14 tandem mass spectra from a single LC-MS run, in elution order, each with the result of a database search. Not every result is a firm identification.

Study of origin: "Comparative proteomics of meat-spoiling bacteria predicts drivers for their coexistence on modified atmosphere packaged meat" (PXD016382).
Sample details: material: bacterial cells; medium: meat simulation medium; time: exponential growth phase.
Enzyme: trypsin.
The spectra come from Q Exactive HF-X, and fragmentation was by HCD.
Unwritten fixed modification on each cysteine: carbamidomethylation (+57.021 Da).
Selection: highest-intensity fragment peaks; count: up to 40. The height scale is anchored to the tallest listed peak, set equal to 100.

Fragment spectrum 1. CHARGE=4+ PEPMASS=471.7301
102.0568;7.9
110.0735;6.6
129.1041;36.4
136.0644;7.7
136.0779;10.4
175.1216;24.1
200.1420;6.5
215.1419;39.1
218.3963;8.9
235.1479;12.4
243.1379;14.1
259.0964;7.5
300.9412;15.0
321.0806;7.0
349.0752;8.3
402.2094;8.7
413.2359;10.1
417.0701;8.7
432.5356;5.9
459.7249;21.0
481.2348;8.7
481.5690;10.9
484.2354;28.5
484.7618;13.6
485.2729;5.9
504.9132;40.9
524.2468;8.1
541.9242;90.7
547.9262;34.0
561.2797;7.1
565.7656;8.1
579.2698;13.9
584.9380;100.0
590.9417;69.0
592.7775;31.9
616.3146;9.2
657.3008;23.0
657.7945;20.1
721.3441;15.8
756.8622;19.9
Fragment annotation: 175.1216 y(1); 402.2094 y(6)²⁺; 459.7249 y(7)²⁺; 524.2468 y(8)²⁺; 592.7775 y(9)²⁺; 657.3008 y(10)²⁺; 721.3441 y(11)²⁺; 481.2348 y(11)³⁺; 756.8622 y(12)²⁺; 504.9132 y(12)³⁺; 547.9262 y(13)³⁺; 590.9417 y(14)³⁺; 243.1379 b(2); 215.1419 a(2); 200.1420 internal AK; 259.0964 internal EE; 102.0568 imm E; 110.0735 imm H; 481.5690 y(11)³⁺ isotope
Possible sequences:
1) IEEAKEHEDRDEIDR	confident, 99%
PTMs: none
Theoretical neutral mass: 1882.8657 Da
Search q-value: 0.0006
Order not fixed by the main ion series: R10-D14

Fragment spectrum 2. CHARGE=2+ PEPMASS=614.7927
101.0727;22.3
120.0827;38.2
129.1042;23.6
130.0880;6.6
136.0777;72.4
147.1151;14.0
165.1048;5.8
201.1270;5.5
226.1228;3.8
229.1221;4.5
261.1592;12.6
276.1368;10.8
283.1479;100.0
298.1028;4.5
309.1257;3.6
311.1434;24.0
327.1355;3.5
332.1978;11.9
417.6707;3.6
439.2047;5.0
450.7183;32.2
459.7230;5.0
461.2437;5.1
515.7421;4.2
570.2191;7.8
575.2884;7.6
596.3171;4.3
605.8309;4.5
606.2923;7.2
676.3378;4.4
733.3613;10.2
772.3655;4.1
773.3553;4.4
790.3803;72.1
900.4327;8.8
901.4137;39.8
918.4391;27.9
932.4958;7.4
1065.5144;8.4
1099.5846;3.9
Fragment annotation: 147.1151 y(1); 261.1592 y(2); 332.1978 y(3); 461.2437 y(4); 575.2884 y(5); 676.3378 y(6); 733.3613 y(7); 790.3803 y(8); 918.4391 y(9); 459.7230 y(9)²⁺; 1065.5144 y(10); 311.1434 b(2); 439.2047 b(3); 129.1042 y(1)-H2O; 130.0880 y(1)-NH3; 772.3655 y(8)-H2O; 773.3553 y(8)-NH3; 900.4327 y(9)-H2O; 901.4137 y(9)-NH3; 450.7183 y(9)-H2O²⁺; 283.1479 a(2); 276.1368 internal FQ; 101.0727 imm Q; 120.0827 imm F; 136.0777 imm Y
Possible sequences:
1) YFQGGTNEANK	confident, 99%
PTMs: none
Theoretical neutral mass: 1227.5520 Da
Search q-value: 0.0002
Order not fixed by the main ion series: none

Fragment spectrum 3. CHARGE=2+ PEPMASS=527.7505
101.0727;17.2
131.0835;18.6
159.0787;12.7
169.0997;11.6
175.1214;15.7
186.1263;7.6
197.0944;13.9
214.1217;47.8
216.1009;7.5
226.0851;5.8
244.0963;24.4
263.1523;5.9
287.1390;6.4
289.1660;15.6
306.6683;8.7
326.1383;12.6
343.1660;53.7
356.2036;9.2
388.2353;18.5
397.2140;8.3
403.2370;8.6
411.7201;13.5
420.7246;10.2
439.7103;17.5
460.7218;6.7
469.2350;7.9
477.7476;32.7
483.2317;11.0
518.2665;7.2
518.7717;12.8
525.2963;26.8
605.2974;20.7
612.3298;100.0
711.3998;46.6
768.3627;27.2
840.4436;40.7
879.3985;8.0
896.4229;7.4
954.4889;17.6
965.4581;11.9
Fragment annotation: 175.1214 y(1); 403.2370 y(3); 518.2665 y(4); 605.2974 y(5); 768.3627 y(6); 896.4229 y(7); 159.0787 b(2); 287.1390 b(3); 879.3985 y(7)-NH3; 439.7103 y(7)-H2O²⁺; 131.0835 a(2); 101.0727 imm Q
Possible sequences:
1) SAQYSDVER	confident, 99%
PTMs: none
Theoretical neutral mass: 1053.4727 Da
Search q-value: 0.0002
Order not fixed by the main ion series: S1-A2, V7-E8

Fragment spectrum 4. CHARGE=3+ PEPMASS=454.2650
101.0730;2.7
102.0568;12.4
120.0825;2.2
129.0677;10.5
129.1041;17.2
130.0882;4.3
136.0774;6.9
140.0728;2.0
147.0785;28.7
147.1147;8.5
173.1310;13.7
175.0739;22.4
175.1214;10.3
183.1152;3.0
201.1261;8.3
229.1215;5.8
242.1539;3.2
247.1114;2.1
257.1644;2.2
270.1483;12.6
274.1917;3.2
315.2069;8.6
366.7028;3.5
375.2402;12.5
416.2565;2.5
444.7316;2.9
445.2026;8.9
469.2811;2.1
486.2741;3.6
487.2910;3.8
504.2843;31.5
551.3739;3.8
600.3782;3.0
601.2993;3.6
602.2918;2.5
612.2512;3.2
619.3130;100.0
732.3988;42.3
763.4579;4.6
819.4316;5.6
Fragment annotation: 147.1147 y(1); 315.2069 y(3); 416.2565 y(4); 487.2910 y(5); 600.3782 y(6); 129.1041 y(1)-H2O; 130.0882 y(1)-NH3; 201.1261 y(2)-NH3; 469.2811 y(5)-H2O; 101.0730 imm Q; 136.0774 imm Y
Possible sequences:
1) VKYNQQLATPAK	probable, 90%
PTMs: none
Theoretical neutral mass: 1359.7510 Da
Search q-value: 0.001
Order not fixed by the main ion series: V1-Q6, P10-A11
Further peaks fit a co-eluting peptide: SSIDETVR/2 at m/z 453.74, with 175.0739 b(2); 175.1214 y(1); 274.1917 y(2); 375.2402 y(3); 504.2843 y(4); 619.3130 y(5); 732.3988 y(6); 819.4316 y(7)

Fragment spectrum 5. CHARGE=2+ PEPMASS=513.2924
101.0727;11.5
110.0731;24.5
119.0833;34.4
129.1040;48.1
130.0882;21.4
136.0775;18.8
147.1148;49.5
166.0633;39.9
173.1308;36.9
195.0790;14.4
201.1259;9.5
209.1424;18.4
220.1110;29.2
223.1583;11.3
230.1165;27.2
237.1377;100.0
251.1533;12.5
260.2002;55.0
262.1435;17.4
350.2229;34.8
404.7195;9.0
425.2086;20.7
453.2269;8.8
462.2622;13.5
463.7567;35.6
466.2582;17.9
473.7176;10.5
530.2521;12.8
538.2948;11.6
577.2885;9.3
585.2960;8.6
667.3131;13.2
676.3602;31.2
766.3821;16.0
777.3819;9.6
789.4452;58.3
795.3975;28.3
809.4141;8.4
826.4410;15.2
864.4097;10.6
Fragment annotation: 147.1148 y(1); 260.2002 y(2); 462.2622 y(4); 577.2885 y(5); 676.3602 y(6); 789.4452 y(7); 463.7567 y(8)²⁺; 237.1377 b(2); 350.2229 b(3); 766.3821 b(7); 129.1040 y(1)-H2O; 130.0882 y(1)-NH3; 209.1424 a(2); 223.1583 internal HI-CO; 251.1533 internal HI; 110.0731 imm H
Possible sequences:
1) VHIVDSDIK	confident, 99%
PTMs: none
Theoretical neutral mass: 1024.5553 Da
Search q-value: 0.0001
Order not fixed by the main ion series: S6-D7

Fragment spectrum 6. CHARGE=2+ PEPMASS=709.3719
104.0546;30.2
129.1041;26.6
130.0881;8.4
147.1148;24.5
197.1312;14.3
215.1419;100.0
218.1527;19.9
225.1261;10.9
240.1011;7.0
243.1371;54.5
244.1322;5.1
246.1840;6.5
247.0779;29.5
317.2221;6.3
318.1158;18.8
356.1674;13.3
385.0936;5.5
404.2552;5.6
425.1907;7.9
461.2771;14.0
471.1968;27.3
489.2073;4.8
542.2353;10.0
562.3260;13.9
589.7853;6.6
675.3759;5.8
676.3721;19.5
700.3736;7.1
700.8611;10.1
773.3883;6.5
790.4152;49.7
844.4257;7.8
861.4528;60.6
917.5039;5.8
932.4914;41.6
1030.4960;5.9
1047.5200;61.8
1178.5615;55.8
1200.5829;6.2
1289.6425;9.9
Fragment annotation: 147.1148 y(1); 218.1527 y(2); 675.3759 y(6); 917.5039 y(8); 1289.6425 y(11); 244.1322 b(2); 1200.5829 b(10); 129.1041 y(1)-H2O; 130.0881 y(1)-NH3; 700.8611 precursor-NH3²⁺
Possible sequences:
1) KDQEELTNLEAK	probable, 90%
PTMs: none
Theoretical neutral mass: 1416.7096 Da
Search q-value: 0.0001
Order not fixed by the main ion series: Q3-E4, E5-L6, T7-E10

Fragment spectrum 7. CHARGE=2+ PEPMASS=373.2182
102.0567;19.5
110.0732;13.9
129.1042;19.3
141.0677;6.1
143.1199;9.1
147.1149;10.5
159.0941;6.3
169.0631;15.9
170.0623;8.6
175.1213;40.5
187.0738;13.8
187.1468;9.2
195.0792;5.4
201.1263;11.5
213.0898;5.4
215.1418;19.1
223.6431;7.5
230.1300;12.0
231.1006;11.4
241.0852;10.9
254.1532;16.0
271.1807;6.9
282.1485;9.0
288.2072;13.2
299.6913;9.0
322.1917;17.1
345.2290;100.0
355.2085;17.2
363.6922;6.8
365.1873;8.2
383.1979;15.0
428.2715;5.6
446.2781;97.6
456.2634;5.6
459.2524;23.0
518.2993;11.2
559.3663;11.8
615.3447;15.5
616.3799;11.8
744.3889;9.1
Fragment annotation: 175.1213 y(1); 288.2072 y(2); 345.2290 y(3); 446.2781 y(4); 223.6431 y(4)²⁺; 559.3663 y(5); 616.3799 y(6); 187.0738 b(2); 271.1807 y(2)-NH3; 428.2715 y(4)-H2O; 299.6913 y(6)-H2O²⁺; 169.0631 b(2)-H2O; 282.1485 b(3)-H2O; 383.1979 b(4)-H2O; 102.0567 a(1); 187.1468 internal LT-CO; 215.1418 internal LT
Possible sequences:
1) EGLTGIR	probable, 85%
2) EGITGIR	unlikely, 15%
PTMs: none
Theoretical neutral mass: 744.4130 Da
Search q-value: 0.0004
Order not fixed by the main ion series: none

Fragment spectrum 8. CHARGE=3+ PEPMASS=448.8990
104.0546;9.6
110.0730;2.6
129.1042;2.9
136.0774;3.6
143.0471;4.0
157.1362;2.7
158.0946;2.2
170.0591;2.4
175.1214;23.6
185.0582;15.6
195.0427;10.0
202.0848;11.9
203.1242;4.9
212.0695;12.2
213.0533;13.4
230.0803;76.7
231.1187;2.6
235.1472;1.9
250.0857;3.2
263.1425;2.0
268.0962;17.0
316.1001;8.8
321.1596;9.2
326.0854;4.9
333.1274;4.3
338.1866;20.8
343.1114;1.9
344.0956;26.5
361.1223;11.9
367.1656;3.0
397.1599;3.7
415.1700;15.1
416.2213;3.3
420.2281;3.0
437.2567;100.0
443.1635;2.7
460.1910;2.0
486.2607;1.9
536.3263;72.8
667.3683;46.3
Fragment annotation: 486.2607 y(9)²⁺; 104.0546 imm M; 110.0730 imm H
Possible sequences:
1) LEMHATM[+15.9949]ITGPK	possible, 55%

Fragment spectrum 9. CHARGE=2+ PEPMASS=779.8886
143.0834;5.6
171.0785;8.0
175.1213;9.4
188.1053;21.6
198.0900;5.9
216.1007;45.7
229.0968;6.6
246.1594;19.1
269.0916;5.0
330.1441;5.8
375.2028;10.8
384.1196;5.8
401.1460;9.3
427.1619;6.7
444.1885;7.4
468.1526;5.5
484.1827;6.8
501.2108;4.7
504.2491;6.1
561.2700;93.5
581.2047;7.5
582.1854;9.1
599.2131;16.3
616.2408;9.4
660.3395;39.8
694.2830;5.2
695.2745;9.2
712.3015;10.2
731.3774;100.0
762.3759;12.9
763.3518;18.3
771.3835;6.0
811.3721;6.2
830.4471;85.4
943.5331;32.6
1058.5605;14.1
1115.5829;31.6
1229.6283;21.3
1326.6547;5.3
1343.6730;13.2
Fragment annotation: 175.1213 y(1); 246.1594 y(2); 375.2028 y(3); 504.2491 y(4); 561.2700 y(5); 660.3395 y(6); 731.3774 y(7); 830.4471 y(8); 943.5331 y(9); 1058.5605 y(10); 1115.5829 y(11); 1229.6283 y(12); 1343.6730 y(13); 216.1007 b(2); 330.1441 b(3); 444.1885 b(4); 501.2108 b(5); 616.2408 b(6); 1326.6547 y(13)-NH3; 198.0900 b(2)-H2O; 427.1619 b(4)-NH3; 484.1827 b(5)-NH3; 599.2131 b(6)-NH3; 712.3015 b(7)-NH3; 811.3721 b(8)-NH3; 188.1053 a(2); 229.0968 internal NN; 401.1460 internal NNGD
Possible sequences:
1) NTNNGDIVAVGEEAR	confident, 99%
PTMs: none
Theoretical neutral mass: 1557.7383 Da
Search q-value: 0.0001
Order not fixed by the main ion series: N1-T2

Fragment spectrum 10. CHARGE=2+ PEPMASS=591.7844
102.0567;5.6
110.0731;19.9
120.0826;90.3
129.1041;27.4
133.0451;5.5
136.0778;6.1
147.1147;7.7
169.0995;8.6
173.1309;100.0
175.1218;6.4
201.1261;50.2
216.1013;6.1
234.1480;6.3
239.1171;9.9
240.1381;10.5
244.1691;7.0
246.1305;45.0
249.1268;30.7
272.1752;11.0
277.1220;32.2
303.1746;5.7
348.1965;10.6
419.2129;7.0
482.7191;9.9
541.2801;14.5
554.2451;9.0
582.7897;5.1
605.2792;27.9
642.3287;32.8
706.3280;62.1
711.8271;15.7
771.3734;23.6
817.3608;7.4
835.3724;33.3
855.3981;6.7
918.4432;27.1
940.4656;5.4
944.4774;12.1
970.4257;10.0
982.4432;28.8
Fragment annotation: 175.1218 y(1); 272.1752 y(2); 419.2129 y(3); 605.2792 y(5); 706.3280 y(6); 835.3724 y(7); 982.4432 y(8); 201.1261 b(2); 348.1965 b(3); 541.2801 y(5)-CH4SO; 642.3287 y(6)-CH4SO; 771.3734 y(7)-CH4SO; 817.3608 y(7)-H2O; 918.4432 y(8)-CH4SO; 482.7191 y(8)-H2O²⁺; 173.1309 a(2); 249.1268 internal FE-CO; 277.1220 internal FE; 102.0567 imm E; 120.0826 imm F
Possible sequences:
1) SLFETGEM[+15.9949]PR	confident, 99%
PTMs: oxidation on M8
Theoretical neutral mass: 1181.5387 Da
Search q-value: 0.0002
Order not fixed by the main ion series: S1-L2, G6-E7

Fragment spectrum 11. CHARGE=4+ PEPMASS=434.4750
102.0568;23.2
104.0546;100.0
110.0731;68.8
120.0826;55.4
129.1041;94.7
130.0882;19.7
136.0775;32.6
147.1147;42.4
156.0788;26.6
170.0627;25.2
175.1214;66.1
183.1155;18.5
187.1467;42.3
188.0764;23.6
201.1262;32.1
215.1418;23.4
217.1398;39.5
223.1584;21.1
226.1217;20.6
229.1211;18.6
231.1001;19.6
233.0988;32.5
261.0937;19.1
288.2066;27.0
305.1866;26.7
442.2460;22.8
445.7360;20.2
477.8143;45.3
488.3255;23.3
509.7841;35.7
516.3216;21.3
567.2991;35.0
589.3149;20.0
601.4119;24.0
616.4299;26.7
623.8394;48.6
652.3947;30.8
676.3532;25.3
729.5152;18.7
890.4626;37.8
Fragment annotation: 147.1147 y(1); 305.1866 y(3); 442.2460 y(4); 589.3149 y(5); 890.4626 y(8); 445.7360 y(8)²⁺; 509.7841 y(9)²⁺; 567.2991 y(10)²⁺; 623.8394 y(11)²⁺; 261.0937 b(2); 129.1041 y(1)-H2O; 130.0882 y(1)-NH3; 233.0988 a(2); 201.1262 internal EV-CO; 229.1211 internal EV; 102.0568 imm E; 104.0546 imm M; 110.0731 imm H; 120.0826 imm F
Possible sequences:
1) MEEVLDKGPFFHGTK	confident, 99%
PTMs: none
Theoretical neutral mass: 1733.8447 Da
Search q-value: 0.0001
Order not fixed by the main ion series: M1-E2, E3-V4, G8-F10, G13-T14

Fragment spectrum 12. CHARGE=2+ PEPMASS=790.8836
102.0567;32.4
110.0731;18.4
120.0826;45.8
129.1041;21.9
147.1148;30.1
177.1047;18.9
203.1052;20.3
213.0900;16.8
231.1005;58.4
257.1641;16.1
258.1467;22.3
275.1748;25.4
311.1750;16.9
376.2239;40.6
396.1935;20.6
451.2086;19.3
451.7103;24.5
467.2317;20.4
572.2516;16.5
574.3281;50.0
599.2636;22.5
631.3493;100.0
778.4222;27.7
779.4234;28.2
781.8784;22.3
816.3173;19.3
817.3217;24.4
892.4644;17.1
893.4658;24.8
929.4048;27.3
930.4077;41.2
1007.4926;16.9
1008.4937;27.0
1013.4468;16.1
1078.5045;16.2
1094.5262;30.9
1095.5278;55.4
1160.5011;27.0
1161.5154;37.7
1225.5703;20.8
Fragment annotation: 1225.5703 y(11); 396.1935 b(5)-NH3; 467.2317 b(6)-NH3; 930.4077 b(10)-H2O; 781.8784 precursor-H2O²⁺
Possible sequences:
1) QAGVGAM[+15.9949]VMSEISER	possible, 45%
2) QAGVGAMVM[+15.9949]SEISER	unlikely, 15%

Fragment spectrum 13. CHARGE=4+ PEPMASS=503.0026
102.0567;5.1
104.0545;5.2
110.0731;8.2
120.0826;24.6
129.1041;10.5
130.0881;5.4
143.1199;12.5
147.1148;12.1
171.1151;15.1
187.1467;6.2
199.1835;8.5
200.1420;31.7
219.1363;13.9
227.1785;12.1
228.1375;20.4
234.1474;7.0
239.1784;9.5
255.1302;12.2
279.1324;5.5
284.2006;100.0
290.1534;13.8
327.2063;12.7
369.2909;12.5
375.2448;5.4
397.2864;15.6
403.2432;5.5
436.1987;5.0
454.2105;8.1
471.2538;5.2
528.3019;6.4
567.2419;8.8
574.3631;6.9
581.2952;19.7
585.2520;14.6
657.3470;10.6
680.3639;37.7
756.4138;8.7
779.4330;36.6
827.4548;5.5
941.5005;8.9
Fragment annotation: 147.1148 y(1); 528.3019 y(4); 657.3470 y(5); 756.4138 y(6); 827.4548 y(7); 941.5005 y(8); 471.2538 y(8)²⁺; 454.2105 b(5); 585.2520 b(6); 129.1041 y(1)-H2O; 130.0881 y(1)-NH3; 436.1987 b(5)-H2O; 567.2419 b(6)-H2O; 102.0567 imm E; 104.0545 imm M; 110.0731 imm H
Possible sequences:
1) TAHGSMPSEGINAVEHMLK	probable, 90%
PTMs: none
Theoretical neutral mass: 2007.9506 Da
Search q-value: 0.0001
Order not fixed by the main ion series: T1-S5, P7-I11, H16-L18

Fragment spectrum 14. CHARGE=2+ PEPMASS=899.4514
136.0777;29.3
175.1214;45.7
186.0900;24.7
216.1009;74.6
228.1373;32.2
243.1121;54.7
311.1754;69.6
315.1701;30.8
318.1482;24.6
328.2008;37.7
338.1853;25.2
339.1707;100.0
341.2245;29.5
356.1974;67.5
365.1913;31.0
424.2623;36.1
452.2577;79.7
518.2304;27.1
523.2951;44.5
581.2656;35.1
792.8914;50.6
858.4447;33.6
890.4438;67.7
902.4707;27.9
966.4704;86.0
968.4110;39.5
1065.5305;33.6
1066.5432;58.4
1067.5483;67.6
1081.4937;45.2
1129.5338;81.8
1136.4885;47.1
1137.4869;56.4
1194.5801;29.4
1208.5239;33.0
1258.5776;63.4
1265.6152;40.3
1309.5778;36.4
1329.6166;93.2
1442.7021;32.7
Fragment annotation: 365.1913 y(3); 581.2656 y(5); 966.4704 y(9); 1129.5338 y(10); 1258.5776 y(11); 1329.6166 y(12); 1442.7021 y(13); 186.0900 b(2); 243.1121 b(3); 356.1974 b(4); 902.4707 y(9)-CH4SO; 1065.5305 y(10)-CH4SO; 1194.5801 y(11)-CH4SO; 1265.6152 y(12)-CH4SO; 338.1853 b(4)-H2O; 339.1707 b(4)-NH3; 452.2577 b(5)-NH3; 523.2951 b(6)-NH3; 328.2008 a(4); 890.4438 precursor-H2O²⁺; 216.1009 internal TN; 228.1373 internal NL; 341.2245 internal GGLL; 136.0777 imm Y
Possible sequences:
1) QGGLLAEYGTNLTDM[+15.9949]AK	confident, 99%
PTMs: oxidation on M15
Theoretical neutral mass: 1796.8615 Da
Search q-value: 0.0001
Order not fixed by the main ion series: Q1-G2, G9-L12, T13-D14, M15-K17